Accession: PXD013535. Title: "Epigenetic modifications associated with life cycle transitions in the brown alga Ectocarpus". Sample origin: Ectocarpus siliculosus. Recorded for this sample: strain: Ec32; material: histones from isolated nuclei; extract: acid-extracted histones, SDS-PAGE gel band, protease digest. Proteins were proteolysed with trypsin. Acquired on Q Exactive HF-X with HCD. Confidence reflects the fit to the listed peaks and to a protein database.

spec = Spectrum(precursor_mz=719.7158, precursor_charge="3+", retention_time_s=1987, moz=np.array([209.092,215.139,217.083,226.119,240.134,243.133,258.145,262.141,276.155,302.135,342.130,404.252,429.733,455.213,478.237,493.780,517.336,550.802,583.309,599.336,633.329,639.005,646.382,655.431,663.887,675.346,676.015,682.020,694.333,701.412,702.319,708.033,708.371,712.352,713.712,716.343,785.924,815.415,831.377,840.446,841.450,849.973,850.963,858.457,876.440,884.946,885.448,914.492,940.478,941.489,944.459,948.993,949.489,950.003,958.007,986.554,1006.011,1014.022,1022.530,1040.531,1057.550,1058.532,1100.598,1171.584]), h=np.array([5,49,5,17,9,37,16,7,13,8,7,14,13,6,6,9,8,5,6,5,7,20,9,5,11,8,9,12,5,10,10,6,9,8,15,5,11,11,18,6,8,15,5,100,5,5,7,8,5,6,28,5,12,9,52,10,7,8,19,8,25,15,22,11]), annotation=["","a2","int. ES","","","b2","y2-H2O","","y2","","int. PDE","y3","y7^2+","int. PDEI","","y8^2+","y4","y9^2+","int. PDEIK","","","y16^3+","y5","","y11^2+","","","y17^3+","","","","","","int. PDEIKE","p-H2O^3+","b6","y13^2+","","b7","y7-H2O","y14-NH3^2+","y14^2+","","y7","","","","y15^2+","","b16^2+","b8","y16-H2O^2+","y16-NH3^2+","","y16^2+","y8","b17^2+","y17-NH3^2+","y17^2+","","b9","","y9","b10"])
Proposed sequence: IESEKEDLINKPDEIKEK - 0.99
Chemical formula: C93H157N23O35 | Precursor error: +2.0 ppm | Intensity explained: 76% | Bond coverage: 16 of 17 | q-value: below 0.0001 | Stretches of unproven order: P12-D13